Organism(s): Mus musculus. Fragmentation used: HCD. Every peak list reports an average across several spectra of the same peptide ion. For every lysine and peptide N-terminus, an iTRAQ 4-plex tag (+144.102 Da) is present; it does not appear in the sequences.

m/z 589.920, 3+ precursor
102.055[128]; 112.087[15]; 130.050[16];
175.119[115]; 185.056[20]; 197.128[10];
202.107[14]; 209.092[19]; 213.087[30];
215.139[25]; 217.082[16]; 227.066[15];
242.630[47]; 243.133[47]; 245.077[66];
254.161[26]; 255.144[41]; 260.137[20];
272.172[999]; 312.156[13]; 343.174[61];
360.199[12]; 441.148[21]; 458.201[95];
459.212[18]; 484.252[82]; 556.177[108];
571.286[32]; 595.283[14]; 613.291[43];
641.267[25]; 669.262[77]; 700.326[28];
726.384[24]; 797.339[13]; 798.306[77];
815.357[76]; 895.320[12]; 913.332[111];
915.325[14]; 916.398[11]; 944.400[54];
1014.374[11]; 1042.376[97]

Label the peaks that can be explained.
175.119 is y1 +R | 272.172 is y2 +P | 484.252 is y4 +PD | 242.630 is y4 2+ | 613.291 is y5 +E | 726.384 is y6 +L | 260.137 is b1 +D | 441.148 is b2 +T[+79.9663] | 556.177 is b3 +D | 669.262 is b4 +L | 798.306 is b5 +E | 913.332 is b6 +D | 1042.376 is b7 +E | 254.161 is y2-H2O | 255.144 is y2-NH3 | 595.283 is y5-H2O | 343.174 is b2-H3PO4 | 458.201 is b3-H3PO4 | 571.286 is b4-H3PO4 | 700.326 is b5-H3PO4 | 815.357 is b6-H3PO4 | 895.320 is b6-H2O | 944.400 is b7-H3PO4 | 641.267 is a4 | 1014.374 is a7 | 213.087 is internal PD | 215.139 is internal LE-CO | 217.082 is internal ED-CO | 227.066 is internal ED-H2O | 243.133 is internal LE | 245.077 is internal ED | 102.055 is imm E | 112.087 is imm R-NH3 | 459.212 is b3-H3PO4 13C

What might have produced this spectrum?
DT[+79.9663]DLEDELEPDPR
Reliability: high
Alternative assignments: none in contention

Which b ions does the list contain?
b1, b2, b3, b4, b5, b6 and b7.